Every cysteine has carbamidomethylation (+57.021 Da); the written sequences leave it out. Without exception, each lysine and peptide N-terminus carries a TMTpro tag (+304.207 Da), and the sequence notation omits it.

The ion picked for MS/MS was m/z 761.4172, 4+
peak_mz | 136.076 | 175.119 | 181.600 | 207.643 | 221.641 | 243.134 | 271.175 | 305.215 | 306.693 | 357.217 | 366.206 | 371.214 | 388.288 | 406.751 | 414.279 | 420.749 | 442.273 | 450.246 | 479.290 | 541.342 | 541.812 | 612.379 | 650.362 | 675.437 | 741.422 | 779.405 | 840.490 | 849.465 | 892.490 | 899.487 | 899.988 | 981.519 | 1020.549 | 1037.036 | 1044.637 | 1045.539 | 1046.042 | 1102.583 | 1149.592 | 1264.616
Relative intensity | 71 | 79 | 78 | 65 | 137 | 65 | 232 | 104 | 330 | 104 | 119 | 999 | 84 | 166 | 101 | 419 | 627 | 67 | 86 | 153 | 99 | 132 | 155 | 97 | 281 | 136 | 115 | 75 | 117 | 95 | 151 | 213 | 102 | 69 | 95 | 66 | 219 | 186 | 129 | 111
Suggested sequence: HVAEVLEYTKDEQLESLFQR 99%
Modified residues: only the fixed ones
Theoretical neutral mass: 3041.6319 Da
Precursor error: +2.6 ppm
Share of listed intensity explained: 76%
Cleavages seen: 16 of 19
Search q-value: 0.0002
Organism: Mus musculus
Measured neutral mass: 3041.640 Da
Order taken from the database: T9-K10, S16-L17, F18-Q19
Annotation:
175.119 y1
450.246 y3
650.362 y5
779.405 y6
892.490 y7
1020.549 y8
1149.592 y9
1264.616 y10
899.487 y12^2+
1045.539 y14^2+
442.273 b1
221.641 b1^2+
541.342 b2
271.175 b2^2+
612.379 b3
306.693 b3^2+
741.422 b4
371.214 b4^2+
840.490 b5
420.749 b5^2+
541.812 b7^2+
1037.036 y14-NH3^2+
414.279 a1
243.134 LE internal
136.076 imm. Y
305.215 cleaved tag
899.988 y12^2+ isotope

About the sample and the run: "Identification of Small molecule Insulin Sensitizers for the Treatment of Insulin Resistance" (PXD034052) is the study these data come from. Source species: Mus musculus. Reduction, alkylation, SP3 cleanup, trypsin/Lys-C digestion, TMTpro-16plex labelling, pooling, basic pH reverse-phase fractionation (24 fractions, 12 analysed), stage-tip desalting, LC-MS/MS on Orbitrap Eclipse. Recorded for this sample: multiplex: pooled TMTpro-16plex channels of mixed experimental conditions. Peptides were generated by digestion with trypsin. Spectra from Orbitrap Eclipse, fragmentation method HCD.